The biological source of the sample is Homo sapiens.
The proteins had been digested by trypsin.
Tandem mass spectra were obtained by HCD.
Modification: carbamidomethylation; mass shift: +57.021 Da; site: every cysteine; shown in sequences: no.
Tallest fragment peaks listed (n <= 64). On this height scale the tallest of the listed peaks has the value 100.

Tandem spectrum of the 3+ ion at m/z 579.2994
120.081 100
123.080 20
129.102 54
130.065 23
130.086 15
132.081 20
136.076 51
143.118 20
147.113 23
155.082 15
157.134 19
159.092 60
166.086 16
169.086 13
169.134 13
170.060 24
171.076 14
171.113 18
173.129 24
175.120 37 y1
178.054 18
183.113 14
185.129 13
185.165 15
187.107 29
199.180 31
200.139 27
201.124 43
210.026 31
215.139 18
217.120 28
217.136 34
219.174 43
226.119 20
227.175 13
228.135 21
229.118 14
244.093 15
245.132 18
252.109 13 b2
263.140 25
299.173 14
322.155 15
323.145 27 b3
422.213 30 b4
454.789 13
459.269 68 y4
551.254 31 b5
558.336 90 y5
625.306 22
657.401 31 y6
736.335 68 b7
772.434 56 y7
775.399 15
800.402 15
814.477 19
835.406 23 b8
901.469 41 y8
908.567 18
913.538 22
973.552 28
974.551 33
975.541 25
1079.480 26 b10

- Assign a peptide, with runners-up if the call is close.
  [Carbamyl]-AHAVEGQVEDVVGNLR, probability 0.99